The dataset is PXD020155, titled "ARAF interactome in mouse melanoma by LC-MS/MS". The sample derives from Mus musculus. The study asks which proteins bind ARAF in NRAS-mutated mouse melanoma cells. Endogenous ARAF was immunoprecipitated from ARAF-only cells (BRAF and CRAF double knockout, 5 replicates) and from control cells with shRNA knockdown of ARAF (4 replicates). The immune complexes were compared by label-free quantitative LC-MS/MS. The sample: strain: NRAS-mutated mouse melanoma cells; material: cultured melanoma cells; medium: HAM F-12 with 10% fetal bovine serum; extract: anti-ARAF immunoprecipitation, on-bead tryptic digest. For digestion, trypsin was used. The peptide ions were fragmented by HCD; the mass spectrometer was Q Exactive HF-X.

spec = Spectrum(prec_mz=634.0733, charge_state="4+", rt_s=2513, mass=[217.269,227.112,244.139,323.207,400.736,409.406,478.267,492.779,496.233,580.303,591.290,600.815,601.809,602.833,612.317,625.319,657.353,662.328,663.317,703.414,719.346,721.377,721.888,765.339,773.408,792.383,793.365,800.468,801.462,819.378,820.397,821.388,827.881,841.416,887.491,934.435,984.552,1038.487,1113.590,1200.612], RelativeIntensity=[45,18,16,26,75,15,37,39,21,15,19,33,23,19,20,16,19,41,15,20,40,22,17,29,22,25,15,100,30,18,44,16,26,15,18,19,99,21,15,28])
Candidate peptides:
- SRPYSAGTNGTGAISEPSPPKPSFK, 99%
Mods: none
Formula: C111H173N31O37
Error: +1.3 ppm
Share of listed intensity explained: 67%
Precursor neutral mass: 2532.264 Da
Residues the ladder does not order: P3-S5, G12-A13, P20-K21, P22-K25
Fragment assignments: 478.267 -> y4, 703.414 -> y6, 800.468 -> y7, 400.736 -> y7²⁺, 887.491 -> y8, 984.552 -> y9, 492.779 -> y9²⁺, 1113.590 -> y10, 1200.612 -> y11, 600.815 -> y11²⁺, 657.353 -> y12²⁺, 721.377 -> y14²⁺, 612.317 -> y24⁴⁺, 244.139 -> b2, 591.290 -> b5, 662.328 -> b6, 719.346 -> b7, 820.397 -> b8, 934.435 -> b9, 496.233 -> b10²⁺, 227.112 -> b2-NH3, 323.207 -> internal-PPK